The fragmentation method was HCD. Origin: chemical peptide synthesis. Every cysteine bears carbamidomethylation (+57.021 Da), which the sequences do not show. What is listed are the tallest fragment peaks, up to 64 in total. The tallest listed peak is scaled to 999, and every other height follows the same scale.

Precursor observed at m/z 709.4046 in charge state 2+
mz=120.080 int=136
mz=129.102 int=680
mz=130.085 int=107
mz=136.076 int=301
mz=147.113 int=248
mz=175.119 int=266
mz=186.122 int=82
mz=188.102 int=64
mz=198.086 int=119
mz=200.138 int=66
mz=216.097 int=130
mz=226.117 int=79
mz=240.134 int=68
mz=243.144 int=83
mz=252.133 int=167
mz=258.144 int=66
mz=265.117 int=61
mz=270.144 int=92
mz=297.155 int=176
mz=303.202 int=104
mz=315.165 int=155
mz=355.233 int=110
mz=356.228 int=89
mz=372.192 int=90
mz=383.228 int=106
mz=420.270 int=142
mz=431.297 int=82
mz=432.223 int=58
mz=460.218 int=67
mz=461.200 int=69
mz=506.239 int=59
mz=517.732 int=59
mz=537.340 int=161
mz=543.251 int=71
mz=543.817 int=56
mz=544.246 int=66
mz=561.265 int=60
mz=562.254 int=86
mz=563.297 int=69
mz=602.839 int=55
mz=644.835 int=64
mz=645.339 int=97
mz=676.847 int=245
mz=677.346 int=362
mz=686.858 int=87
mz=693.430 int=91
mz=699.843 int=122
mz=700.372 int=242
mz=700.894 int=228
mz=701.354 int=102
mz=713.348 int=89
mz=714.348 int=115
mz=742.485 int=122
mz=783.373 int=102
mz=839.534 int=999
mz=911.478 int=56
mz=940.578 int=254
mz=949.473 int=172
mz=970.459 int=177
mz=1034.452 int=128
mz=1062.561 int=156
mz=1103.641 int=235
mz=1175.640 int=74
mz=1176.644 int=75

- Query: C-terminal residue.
  Lysine, symbol K.

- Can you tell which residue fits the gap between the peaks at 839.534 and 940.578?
  The match is threonine (T): gap 101.044, residue mass 101.048.

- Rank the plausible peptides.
  QSVYTPPTIKGVK
P(correct): 99%

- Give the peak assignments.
  839.534: y8
129.102: y1-H2O
136.076: imm(Y)
940.578: y9
147.113: y1
1103.641: y10
700.894: parent-NH3^2
297.155: b3-H2O
537.340: internal PPTIK
315.165: b3
420.270: y8^2
216.097: b2
742.485: y7
198.086: b2-H2O
130.085: y1-NH3
303.202: y3
562.254: b5-NH3
431.297: y4
186.122: internal KG
461.200: b4-NH3
460.218: b4-H2O
188.102: a2
265.117: internal YT
561.265: b5-H2O
543.817: y10-NH3^2